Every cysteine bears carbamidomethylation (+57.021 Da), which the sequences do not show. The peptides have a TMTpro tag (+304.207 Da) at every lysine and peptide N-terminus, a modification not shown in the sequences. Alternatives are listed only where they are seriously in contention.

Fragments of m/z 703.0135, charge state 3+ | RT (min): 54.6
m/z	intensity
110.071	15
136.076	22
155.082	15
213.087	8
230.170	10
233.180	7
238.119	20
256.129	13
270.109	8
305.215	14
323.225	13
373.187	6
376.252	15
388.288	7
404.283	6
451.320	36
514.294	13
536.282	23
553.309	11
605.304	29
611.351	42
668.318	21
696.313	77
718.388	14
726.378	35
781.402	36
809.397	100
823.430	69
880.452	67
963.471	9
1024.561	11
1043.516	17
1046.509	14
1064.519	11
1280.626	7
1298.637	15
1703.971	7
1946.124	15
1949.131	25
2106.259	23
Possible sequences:
  ACCLPGTYGPDCK	0.99
Modifications: only the fixed ones; Calculated mass: 2106.0193 Da; Mass error: -0.3 ppm; Backbone bonds with an ion: 11 of 12; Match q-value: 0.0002; Protein: Protein disulfide isomerase Creld2 (Creld2, Q4G063); Position in protein: 123-135; Measured neutral mass: 2106.019 Da; Order not shown by the fragments: P5-G6
Identified fragments:
| m/z | ion |
|---|---|
| 451.320 | y1 |
| 611.351 | y2 |
| 726.378 | y3 |
| 823.430 | y4 |
| 880.452 | y5 |
| 1043.516 | y6 |
| 1298.637 | y9 |
| 376.252 | b1 |
| 536.282 | b2 |
| 696.313 | b3 |
| 809.397 | b4 |
| 963.471 | b6 |
| 1064.519 | b7 |
| 1280.626 | y9-H2O |
| 1046.509 | b7-H2O |
| 668.318 | a3 |
| 781.402 | a4 |
| 155.082 | int PG |
| 213.087 | int PD |
| 238.119 | int PGT-H2O |
| 256.129 | int PGT |
| 270.109 | int GPD |
| 136.076 | immonium Y |
| 305.215 | whole tag |

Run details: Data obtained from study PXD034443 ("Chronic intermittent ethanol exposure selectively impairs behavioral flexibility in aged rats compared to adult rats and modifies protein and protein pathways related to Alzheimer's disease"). The sample derives from Rattus norvegicus. Sample conditions: material: hippocampus; time: aged (70 weeks old at start); tmt mix: ethanol gavage and water gavage rats; fraction: 4. The proteins were cleaved with trypsin. Mass spectrometer used: Q Exactive HF.